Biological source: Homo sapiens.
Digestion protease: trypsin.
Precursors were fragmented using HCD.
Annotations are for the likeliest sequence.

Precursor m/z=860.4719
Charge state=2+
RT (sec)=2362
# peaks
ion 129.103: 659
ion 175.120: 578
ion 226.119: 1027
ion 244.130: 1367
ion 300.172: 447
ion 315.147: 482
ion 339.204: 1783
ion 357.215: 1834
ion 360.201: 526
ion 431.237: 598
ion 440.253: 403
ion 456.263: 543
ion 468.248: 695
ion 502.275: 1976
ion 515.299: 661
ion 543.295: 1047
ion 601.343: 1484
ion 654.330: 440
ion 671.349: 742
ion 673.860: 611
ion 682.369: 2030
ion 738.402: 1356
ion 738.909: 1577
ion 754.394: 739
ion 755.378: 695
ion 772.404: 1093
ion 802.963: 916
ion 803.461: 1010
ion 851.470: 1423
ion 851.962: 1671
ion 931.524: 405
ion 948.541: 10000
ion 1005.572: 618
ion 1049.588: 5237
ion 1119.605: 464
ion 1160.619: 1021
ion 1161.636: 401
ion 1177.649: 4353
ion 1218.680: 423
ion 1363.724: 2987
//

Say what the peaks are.
y1 (175.120), y3 (360.201), y4 (431.237), y5 (502.275), y6 (601.343), y7 (738.402), y9 (948.541), y10 (1049.588), y11 (1177.649), y12 (1363.724), y12(2+) (682.369), y13(2+) (738.909), y14(2+) (802.963), b2 (244.130), b3 (357.215), b4 (543.295), b5 (671.349), b6 (772.404), b9 (1119.605), y11-NH3 (1160.619), y12-NH3(2+) (673.860), b2-H2O (226.119), b3-H2O (339.204), b5-NH3 (654.330), b6-H2O (754.394), b6-NH3 (755.378), a4 (515.299), prec-NH3(2+) (851.962), int LW (300.172), int WQ (315.147), int QTPL (440.253), y14(2+) iso1 (803.461)

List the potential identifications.
DKLWQTPLHVAAANR
Estimated confidence: 0.99